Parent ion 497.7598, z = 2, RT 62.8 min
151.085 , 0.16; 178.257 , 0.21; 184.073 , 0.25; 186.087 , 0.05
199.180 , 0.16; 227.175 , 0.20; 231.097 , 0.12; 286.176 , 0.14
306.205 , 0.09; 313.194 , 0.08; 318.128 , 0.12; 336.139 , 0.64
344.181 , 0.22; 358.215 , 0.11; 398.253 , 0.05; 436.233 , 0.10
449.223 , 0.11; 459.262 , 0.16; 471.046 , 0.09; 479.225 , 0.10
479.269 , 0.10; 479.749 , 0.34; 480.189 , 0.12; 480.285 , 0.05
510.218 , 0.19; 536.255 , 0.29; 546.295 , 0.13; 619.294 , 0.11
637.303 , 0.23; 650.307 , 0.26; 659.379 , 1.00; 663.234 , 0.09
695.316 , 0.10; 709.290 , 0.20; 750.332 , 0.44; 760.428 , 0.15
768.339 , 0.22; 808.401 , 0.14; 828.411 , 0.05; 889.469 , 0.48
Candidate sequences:
1. LLMTSLTES 99%
Mods: none; Chemical formula: C42H75N9O16S; Mass error: -0.2 ppm; Explained intensity: 62%; Backbone bonds with an ion: 7 of 8; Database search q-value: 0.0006; Source protein: Leucine-rich repeat neuronal protein 1 (LRRN1, Q6UXK5); Protein positions: 17-25; Species: Homo sapiens; Stretches of unproven order: none
Interpreted peaks: a_2 = 199.18 | b_2 = 227.18 | TE internal = 231.10 | y_3-H2O = 318.13 | y_3 = 336.14 | LTE internal = 344.18 | b_3 = 358.22 | y_4 = 449.22 | b_4 = 459.26 | y_5 = 536.26 | b_5 = 546.30 | y_6-H2O = 619.29 | y_6 = 637.30 | b_6 = 659.38 | y_7-H2O = 750.33 | b_7 = 760.43 | y_7 = 768.34 | b_8 = 889.47

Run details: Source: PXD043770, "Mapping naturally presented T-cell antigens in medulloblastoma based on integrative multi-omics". Material from Homo sapiens was analysed. Sample conditions: material: brain tumor tissue; clinical group: medulloblastoma; extract: HLA class I immunoprecipitation (W6/32). Undigested sample; no protease applied. Run on Orbitrap Fusion Lumos, fragmented with CID.